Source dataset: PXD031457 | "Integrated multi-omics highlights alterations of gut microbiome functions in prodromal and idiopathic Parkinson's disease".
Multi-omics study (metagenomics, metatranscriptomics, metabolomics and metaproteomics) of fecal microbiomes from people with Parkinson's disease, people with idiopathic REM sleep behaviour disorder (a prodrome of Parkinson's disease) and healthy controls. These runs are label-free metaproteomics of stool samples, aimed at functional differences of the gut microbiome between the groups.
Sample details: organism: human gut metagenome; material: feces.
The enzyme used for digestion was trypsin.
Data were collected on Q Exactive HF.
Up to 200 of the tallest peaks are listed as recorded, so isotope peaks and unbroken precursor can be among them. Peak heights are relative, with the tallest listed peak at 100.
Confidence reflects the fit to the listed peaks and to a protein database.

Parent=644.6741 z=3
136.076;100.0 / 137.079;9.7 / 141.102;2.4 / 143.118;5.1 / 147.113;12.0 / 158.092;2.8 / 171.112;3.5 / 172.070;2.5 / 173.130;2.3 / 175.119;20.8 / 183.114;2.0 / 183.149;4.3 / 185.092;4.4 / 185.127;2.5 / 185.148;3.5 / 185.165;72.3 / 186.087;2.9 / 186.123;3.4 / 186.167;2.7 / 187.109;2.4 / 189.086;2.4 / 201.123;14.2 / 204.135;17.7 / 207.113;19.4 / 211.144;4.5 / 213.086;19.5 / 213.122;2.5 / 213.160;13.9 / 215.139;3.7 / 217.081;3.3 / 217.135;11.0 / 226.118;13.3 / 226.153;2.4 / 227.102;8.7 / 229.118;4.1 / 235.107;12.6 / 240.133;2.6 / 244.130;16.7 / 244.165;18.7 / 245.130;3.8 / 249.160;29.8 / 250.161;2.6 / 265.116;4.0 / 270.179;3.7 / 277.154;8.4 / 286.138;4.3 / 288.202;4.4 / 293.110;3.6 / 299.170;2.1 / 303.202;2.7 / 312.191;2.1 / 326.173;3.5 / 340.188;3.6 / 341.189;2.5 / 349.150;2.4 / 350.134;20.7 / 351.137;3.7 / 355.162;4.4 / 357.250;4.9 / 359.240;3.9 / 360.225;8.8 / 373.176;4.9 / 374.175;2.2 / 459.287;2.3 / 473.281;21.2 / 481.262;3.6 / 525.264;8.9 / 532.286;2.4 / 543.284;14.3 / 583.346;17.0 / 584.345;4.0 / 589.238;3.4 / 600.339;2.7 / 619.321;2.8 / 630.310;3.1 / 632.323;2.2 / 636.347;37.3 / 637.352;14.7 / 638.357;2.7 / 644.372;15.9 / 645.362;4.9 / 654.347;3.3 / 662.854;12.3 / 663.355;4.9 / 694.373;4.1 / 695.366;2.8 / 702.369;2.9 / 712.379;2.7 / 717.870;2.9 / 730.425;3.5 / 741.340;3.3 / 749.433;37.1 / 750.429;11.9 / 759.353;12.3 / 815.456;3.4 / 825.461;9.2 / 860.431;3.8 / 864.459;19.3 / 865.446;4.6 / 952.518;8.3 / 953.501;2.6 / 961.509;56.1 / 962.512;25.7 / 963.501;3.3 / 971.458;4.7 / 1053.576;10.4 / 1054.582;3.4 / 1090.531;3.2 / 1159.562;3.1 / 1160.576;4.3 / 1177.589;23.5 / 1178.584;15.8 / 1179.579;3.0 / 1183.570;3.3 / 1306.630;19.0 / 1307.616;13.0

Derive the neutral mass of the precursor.
With 1.00728 as the proton mass, (m/z − 1.00728) × 3 = 1931.000 Da.

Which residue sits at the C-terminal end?
R, that is, arginine.

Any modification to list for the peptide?
No, nothing to report.

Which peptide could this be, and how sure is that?
VIGLDKESEPDIYNAIR
Reliability: confident, 99%
Other possibilities: -

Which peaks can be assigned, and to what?
immonium Y 136.076; immonium Y isotope 137.079; int IG-CO 143.118; y1-NH3 158.092; int IG 171.112; y1 175.119; int PD-CO 185.092; int AI 185.127; a2 185.165; int NA 186.087; a2 isotope 186.167; int ES-CO 189.086; int LD-CO 201.123; int PD 213.086; b2 213.160; int ES 217.081; int EP 227.102; int LD 229.118; int DK 244.130; int IY-CO 249.160; int IY-CO isotope 250.161; b3 270.179; int IY 277.154; int GLD 286.138; y2 288.202; int NAI 299.170; int PDI 326.173; int YNA 349.150; y3 359.240; y4 473.281; y8^2+ 481.262; y5-NH3 619.321; y5 636.347; y5 isotope 637.352; y5 2nd isotope 638.357; y12^2+ 717.870; y6 749.433; y6 isotope 750.429; y15^2+ 860.431; y7 864.459; b9-H2O 953.501; y8 961.509; y8 isotope 962.512; y9 1090.531; y10-H2O 1159.562; y10-NH3 1160.576; y10 1177.589; y10 isotope 1178.584; y10 2nd isotope 1179.579; b11 1183.570; y11 1306.630

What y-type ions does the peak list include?
y1, y2, y3, y4, y5, y6, y7, y8, y9, y10, y11, y12 and y15.